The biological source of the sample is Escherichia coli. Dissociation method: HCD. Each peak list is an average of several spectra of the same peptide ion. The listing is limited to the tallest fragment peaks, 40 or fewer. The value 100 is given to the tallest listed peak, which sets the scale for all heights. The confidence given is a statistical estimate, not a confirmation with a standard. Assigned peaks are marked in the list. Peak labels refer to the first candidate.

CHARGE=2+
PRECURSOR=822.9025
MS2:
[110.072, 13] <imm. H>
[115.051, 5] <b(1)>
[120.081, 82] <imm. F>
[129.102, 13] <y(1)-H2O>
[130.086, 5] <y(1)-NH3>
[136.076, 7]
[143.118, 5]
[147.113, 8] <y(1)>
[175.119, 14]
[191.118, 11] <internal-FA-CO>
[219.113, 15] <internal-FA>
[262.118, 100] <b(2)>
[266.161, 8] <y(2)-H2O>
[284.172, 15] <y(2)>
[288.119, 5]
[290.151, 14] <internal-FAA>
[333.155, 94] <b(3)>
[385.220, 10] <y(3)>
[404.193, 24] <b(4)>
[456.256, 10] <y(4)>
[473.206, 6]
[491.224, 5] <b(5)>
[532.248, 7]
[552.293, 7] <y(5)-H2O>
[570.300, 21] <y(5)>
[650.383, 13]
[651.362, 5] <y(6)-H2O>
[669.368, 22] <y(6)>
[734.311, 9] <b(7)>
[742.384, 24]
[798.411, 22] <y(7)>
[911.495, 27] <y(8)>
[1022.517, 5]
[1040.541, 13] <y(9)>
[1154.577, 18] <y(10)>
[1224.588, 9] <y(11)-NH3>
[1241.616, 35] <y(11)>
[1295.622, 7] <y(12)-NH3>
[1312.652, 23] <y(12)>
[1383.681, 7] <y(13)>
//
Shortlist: {"[Carbamyl]-AFAASNELEVNATHK": "99%"}
Modified residues: carbamylation on the N-terminus; Bonds covered: 14 of 14; From protein: Aconitate hydratase A (acnA, P25516); Location: 392-406; Residues whose order the peaks leave open: none